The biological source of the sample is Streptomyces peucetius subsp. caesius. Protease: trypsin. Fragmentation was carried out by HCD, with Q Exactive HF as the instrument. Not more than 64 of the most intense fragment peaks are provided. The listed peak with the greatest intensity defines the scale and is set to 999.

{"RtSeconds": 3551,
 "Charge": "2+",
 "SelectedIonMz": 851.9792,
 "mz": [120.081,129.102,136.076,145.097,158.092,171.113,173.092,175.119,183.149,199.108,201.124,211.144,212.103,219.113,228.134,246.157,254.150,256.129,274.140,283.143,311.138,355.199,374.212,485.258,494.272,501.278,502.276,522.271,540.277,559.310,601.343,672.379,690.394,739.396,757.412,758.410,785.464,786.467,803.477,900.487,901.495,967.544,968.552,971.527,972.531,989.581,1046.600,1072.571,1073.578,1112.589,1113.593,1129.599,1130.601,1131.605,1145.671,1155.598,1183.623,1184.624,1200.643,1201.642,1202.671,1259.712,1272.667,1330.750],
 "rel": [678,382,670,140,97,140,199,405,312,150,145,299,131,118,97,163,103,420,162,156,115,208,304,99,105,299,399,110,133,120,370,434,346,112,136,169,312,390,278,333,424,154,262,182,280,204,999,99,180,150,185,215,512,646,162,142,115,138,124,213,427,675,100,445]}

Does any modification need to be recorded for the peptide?
No modifications to list.

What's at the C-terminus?
R, that is, arginine.

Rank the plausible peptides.
1. TATVAGGVGSVLPVFTAR [0.99]

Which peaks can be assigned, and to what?
y1 = 175.12; y2 = 246.16; y4 = 494.27; y6 = 690.39; y7 = 803.48; y9 = 989.58; y10 = 1046.60; y11 = 1145.67; y13 = 1259.71; y14 = 1330.75; b2 = 173.09; b3 = 274.14; b11 = 900.49; y1-NH3 = 158.09; y6-H2O = 672.38; y7-H2O = 785.46; b3-H2O = 256.13; b4-H2O = 355.20; b7-H2O = 540.28; a2 = 145.10; internal VA = 171.11; internal LP-CO = 183.15; internal TV = 201.12; internal LP = 211.14; internal VAG = 228.13; Imm-F = 120.08

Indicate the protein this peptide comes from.
(S)-3-amino-2-methylpropionate transaminase (gabT, A0ABY6ICI4), residues 27 to 44.

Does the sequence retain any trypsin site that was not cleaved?
No, none.

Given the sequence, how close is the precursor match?
By calculation the m/z is 851.9780, which means an error of +1.5 ppm.

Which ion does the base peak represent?
The ion y10 accounts for m/z 1046.600: the last 10 residues (GSVLPVFTAR), charge 1+.